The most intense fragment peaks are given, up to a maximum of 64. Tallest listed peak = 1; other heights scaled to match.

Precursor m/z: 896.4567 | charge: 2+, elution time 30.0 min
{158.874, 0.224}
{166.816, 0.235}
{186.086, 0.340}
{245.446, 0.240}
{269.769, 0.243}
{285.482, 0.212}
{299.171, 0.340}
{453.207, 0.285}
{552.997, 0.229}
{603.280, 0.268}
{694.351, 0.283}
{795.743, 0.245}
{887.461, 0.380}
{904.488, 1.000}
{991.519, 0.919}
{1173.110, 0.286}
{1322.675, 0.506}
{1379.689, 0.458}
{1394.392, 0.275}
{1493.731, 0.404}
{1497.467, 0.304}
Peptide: QGINGPAYSPIFNNTAK - high, 90%
Chemical formula: C80H122N22O25; Theoretical neutral mass: 1790.8951 Da; Share of listed intensity explained: 59%; Backbone bonds with an ion: 7 of 16; Precursor neutral mass: 1790.899 Da
Fragment annotation: 694.351 = y6; 904.488 = y8; 991.519 = y9; 1322.675 = y12; 1379.689 = y13; 1493.731 = y14; 186.086 = b2; 299.171 = b3; 453.207 = b5-NH3

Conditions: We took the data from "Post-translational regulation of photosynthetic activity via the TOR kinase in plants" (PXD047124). The sample was obtained from Nicotiana benthamiana. Sample details: material: leaf; treatment: biotin labelling; extract: streptavidin enrichment of biotinylated proteins. The sample was digested using trypsin. The peptide ions were fragmented by HCD; the mass spectrometer was Q Exactive.